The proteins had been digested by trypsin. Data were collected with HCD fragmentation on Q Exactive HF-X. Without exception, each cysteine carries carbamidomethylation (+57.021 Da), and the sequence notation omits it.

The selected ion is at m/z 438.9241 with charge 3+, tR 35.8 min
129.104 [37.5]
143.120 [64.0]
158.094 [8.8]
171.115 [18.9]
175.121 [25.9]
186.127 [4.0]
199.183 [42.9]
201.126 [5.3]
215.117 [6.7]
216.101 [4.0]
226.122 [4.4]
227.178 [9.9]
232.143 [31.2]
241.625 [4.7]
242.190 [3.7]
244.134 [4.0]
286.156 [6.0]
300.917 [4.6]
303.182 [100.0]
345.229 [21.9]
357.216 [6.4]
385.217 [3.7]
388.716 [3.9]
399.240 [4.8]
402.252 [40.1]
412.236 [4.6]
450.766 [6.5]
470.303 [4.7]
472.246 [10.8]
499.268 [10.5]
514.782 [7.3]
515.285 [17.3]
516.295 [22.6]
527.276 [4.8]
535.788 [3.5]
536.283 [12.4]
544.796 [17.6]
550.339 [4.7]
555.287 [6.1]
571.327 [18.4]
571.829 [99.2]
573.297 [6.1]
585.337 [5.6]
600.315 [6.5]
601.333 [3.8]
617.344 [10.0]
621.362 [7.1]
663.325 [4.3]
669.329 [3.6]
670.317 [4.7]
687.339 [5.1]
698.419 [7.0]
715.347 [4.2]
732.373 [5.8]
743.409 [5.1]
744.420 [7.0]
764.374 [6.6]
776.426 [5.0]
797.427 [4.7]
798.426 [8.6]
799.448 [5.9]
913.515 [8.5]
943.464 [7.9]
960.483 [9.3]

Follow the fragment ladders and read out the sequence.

Precursor neutral mass is 1313.750 Da (m/z 438.9241, charge state 3+).

y ladder from the C-terminus, baseline water + proton = 19.018:
y1 175.121: +156.103 = R
y2 232.143: +57.022 = G
y3 303.182: +71.039 = A
y4 402.252: +99.070 = V
y5 516.295: +114.043 = N
y6 617.344: +101.049 = T
y7 732.373: +115.029 = D
y9 960.483: +228.110 = possibly D + L/I, or E + V, or M + P
Mass difference, last y ion to MH+: 354.27 = a stretch of undetermined residues

The b ions, taken from the N-terminus, build up from a proton (1.007):
b2 227.178: +226.171 = perhaps L/I + L/I
b4 470.303: +243.125 = possibly D + K, or R + S
b6 698.419: +228.116 = possibly D + L/I, or E + V
b8 913.515: +215.096 = possibly N + T, or Q + S

Joining the ladders at b 227.178 and y 960.483: 128.10 = K
Joining the ladders at b 470.303 and y 960.483: 115.02 = D
Joining the ladders at b 470.303 and y 732.373: 113.09 = L/I

Partial sequence: {226.171}KDLDTNVAGR. L stands for leucine or isoleucine, which have the same mass.

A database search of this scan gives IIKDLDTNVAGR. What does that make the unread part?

226.171 Da is II, whose residues add up to 226.168.
Whole peptide: calculated 1313.730 Da, measured 1313.750.

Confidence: 0.99
Assigned peaks: 143.120 (internal VA-CO), 158.094 (y1-NH3), 171.115 (internal VA), 175.121 (y1), 199.183 (a2), 215.117 (y2-NH3), 216.101 (internal TN), 227.178 (b2), 232.143 (y2), 242.190 (internal IK), 244.134 (internal KD), 286.156 (y3-NH3), 303.182 (y3), 357.216 (internal IKD), 402.252 (y4), 470.303 (b4), 472.246 (internal KDLD), 499.268 (y5-NH3), 516.295 (y5), 535.788 (y10-H2O^2), 536.283 (y10-NH3^2), 544.796 (y10^2), 600.315 (y6-NH3), 601.333 (y11^2), 617.344 (y6), 698.419 (b6), 715.347 (y7-NH3), 732.373 (y7), 913.515 (b8), 943.464 (y9-NH3), 960.483 (y9)